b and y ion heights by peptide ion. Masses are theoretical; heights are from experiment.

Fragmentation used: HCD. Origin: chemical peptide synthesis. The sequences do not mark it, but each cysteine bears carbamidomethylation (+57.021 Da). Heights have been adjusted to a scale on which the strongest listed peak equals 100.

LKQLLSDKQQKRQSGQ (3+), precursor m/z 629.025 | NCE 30
242.186 38 b2
370.245 19 b3
544.302 25 y9^2
645.331 25 y11^2
701.873 38 y12^2
758.416 50 y13^2
822.445 100 y14^2

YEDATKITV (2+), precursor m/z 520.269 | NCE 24
118.086 10 y1
219.134 22 y2
293.113 66 b2
332.218 2 y3
408.140 15 b3
438.737 2 y8^2
460.313 6 y4
461.729 14 b8^2
479.177 5 b4
561.361 14 y5
580.225 4 b5
632.398 13 y6
708.320 5 b6
747.425 100 y7
821.404 19 b7
876.467 18 y8
922.452 14 b8

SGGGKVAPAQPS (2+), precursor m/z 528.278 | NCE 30
106.050 2 y1
145.061 1 b2
203.103 100 y2
327.682 4 b8^2
363.201 3 b9^2
387.199 3 b5
427.230 3 b10^2
475.756 1 b11^2
486.267 4 b6
499.251 2 y5
557.304 17 b7
654.357 1 b8
725.394 13 b9
853.453 53 b10

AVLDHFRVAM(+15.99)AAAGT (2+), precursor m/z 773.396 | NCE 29
120.066 6 y1
171.113 32 b2
177.087 5 y2
284.197 7 b3
390.198 5 y5
420.230 5 b7^2
505.283 5 b9^2
536.283 7 b5
574.287 5 y11^2
578.800 55 b10^2
608.271 5 y7
614.319 100 b11^2
649.837 59 b12^2
685.356 27 b13^2
713.867 17 b14^2
839.452 5 b7
1009.558 6 b9
1010.509 11 y10
1156.593 9 b10
1262.595 10 y12
1298.667 7 b12
1375.679 6 y13

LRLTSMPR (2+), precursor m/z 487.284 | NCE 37
175.119 42 y1
270.192 21 b2
272.172 21 y2
403.212 8 y3
430.742 12 y7^2
490.244 25 y4
571.356 33 b5
591.292 50 y5
702.397 54 b6
704.376 100 y6
799.449 8 b7

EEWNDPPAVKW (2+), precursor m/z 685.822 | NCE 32
205.097 6 y1
259.092 11 b2
333.192 27 y2
349.205 3 y6^2
432.261 5 y3
445.172 2 b3
503.298 3 y4
600.350 13 y5
674.242 2 b5
697.403 100 y6
812.430 4 y7
926.473 6 y8
939.384 2 b8
1038.453 2 b9
1112.552 4 y9

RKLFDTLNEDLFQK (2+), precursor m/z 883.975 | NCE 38
147.113 25 y1
275.171 22 y2
285.203 7 b2
398.287 8 b3
422.240 25 y3
437.761 4 b7^2
494.782 8 b8^2
535.324 10 y4
545.356 9 b4
559.304 10 b9^2
616.817 61 b10^2
650.351 4 y5
660.383 71 b5
673.359 5 b11^2
761.430 11 b6
874.515 18 b7
893.436 1 y7
988.557 12 b8
1117.600 9 b9
1232.627 100 b10
1345.711 14 b11
1492.779 10 b12
1620.838 2 b13

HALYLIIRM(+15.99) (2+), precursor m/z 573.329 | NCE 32
166.053 15 y1
209.103 100 b2
322.154 2 y2
322.187 17 b3
435.238 4 y3
485.251 9 b4
490.806 8 b8^2
548.323 7 y4
598.335 3 b5
661.407 12 y5
711.419 5 b6
824.470 26 y6
937.554 45 y7
1008.591 25 y8

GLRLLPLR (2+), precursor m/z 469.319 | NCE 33
171.113 16 b2
175.119 100 y1
288.203 11 y2
325.721 11 b6^2
327.214 11 b3
385.256 21 y3
498.340 16 y4
553.382 32 b5
611.424 37 y5
763.519 21 b7

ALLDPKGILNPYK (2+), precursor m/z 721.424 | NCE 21
147.113 6 y1
185.128 26 b2
298.213 12 b3
407.229 36 y3
413.239 73 b4
515.308 97 y9^2
518.313 4 b10^2
521.272 4 y4
566.840 11 b11^2
572.822 19 y10^2
629.364 33 y11^2
804.461 13 y7
1029.609 100 y9
1035.620 40 b10
1144.636 11 y10

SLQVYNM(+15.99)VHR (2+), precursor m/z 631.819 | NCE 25
175.119 22 y1
201.123 26 b2
312.178 17 y2
329.182 67 b3
411.246 8 y3
418.198 4 y6^2
428.250 26 b4
467.732 9 y7^2
531.761 90 y8^2
558.282 7 y4
588.303 14 y9^2
591.314 12 b5
672.325 34 y5
705.357 2 b6
835.388 100 y6
852.392 4 b7
934.456 76 y7
951.460 4 b8
1062.515 30 y8
1088.519 12 b9

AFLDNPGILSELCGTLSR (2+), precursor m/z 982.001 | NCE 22
175.119 6 y1
219.113 15 b2
262.151 12 y2
332.197 9 b3
375.235 9 y3
447.224 12 b4
533.304 18 y5
561.267 42 b5
658.320 6 b6
693.335 21 y6
701.872 48 y13^2
715.341 9 b7
758.893 15 y14^2
806.419 18 y7
828.425 33 b8
872.949 18 y16^2
935.461 15 y8
941.509 21 b9
1022.494 64 y9
1135.578 94 y10
1248.662 12 y11
1270.668 6 b12
1305.683 15 y12
1402.736 100 y13
1516.779 12 y14
1588.768 3 b15
1631.806 9 y15